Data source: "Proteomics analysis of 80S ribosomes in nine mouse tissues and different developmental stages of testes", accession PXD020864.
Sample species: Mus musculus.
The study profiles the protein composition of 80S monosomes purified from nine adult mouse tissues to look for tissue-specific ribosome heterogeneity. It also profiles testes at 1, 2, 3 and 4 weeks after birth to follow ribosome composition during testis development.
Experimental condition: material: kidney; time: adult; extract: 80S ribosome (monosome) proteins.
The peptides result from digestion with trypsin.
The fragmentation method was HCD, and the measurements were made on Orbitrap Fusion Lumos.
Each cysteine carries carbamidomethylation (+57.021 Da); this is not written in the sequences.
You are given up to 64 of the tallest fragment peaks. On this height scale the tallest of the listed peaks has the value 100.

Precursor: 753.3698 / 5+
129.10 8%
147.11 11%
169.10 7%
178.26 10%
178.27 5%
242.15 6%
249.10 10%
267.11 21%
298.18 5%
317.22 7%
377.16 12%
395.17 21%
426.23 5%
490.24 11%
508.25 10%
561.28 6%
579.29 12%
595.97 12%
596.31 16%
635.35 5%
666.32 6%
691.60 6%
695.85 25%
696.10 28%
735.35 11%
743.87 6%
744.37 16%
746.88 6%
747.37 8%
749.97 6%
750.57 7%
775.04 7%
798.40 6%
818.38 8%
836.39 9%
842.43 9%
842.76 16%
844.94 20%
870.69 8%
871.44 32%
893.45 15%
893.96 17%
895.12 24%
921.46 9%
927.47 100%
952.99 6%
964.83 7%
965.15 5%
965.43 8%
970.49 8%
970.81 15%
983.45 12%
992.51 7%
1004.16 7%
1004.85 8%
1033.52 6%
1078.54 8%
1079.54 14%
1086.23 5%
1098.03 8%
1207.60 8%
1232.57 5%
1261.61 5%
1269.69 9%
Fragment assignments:
mz,ion
147.11,y1
317.22,y3
746.88,y14^2
844.94,y16^2
893.45,y17^2
595.97,y17^3
1098.03,y21^2
842.43,y24^3
871.44,y25^3
895.12,y26^3
927.47,y27^3
970.49,y28^3
1004.16,y29^3
267.11,b2
395.17,b3
508.25,b4
579.29,b5
666.32,b6
983.45,b9
129.10,y1-H2O
992.51,y19-NH3^2
249.10,b2-H2O
377.16,b3-H2O
490.24,b4-H2O
561.28,b5-H2O
735.35,b7-H2O
836.39,b8-H2O
965.43,b9-H2O
749.97,precursor-NH3^5
169.10,PA internal
242.15,QL internal
596.31,y17^3 isotope
Best candidate: EHQLASSTEPASSSRPPSQPPVPRPEHCEGAAAGLK
P(correct): 90%
Modified residues: only the fixed ones
Theoretical neutral mass: 3761.8180 Da
Mass error: -1.4 ppm
Explained intensity: 61%
Backbone bonds with an ion: 17 of 35